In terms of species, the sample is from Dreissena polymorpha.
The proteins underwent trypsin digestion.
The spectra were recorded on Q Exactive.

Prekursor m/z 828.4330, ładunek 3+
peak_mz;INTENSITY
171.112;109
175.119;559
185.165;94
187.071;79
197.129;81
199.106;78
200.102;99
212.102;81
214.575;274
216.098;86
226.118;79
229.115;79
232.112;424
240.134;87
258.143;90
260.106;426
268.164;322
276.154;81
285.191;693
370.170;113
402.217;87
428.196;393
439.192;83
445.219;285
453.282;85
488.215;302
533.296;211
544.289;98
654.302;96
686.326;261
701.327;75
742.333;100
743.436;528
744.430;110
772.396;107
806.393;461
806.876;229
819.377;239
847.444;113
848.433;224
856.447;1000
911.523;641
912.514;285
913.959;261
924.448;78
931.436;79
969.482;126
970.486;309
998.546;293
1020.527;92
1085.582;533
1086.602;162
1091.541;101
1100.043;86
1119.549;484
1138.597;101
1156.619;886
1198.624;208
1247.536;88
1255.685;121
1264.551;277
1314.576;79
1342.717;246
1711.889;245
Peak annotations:
internal VA	171.112
internal PT	199.106
internal LD	229.115
internal C(+57.02)V-CO	232.112
y2-H2O+	258.143
internal C(+57.02)V	260.106
b2-NH3+	268.164
y2+	276.154
b2+	285.191
internal PTGN	370.170
b3-NH3+	428.196
b3+	445.219
internal C(+57.02)VLD	488.215
y4+	533.296
b4+	544.289
y6+	743.436
b6+	772.396
y17-H2O++	847.444
y17++	856.447
y8+	911.523
y18++	913.959
b8+	970.486
y9+	998.546
y10+	1085.582
y21-NH3++	1091.541
y21++	1100.043
y11-H2O+	1138.597
y11+	1156.619
y12+	1255.685
y13+	1342.717
y17+	1711.889
Candidate: LK(+43.01)C(+57.02)VLDPTGNSVASSPAPIKEEK
Probability: 90%
Other possibilities: nothing close
Modified residues: carbamylation on K2 and carbamidomethylation on C3
Elemental formula: C106H179N29O37S
Precursor mass error: +1.4 ppm
Explained intensity: 63%
Backbone bonds with an ion: 15 of 22
Residues whose order the peaks leave open: L1-K2, P7-T8, G9-N10, P16-A17, P18-I19, K20-E21, E22-K23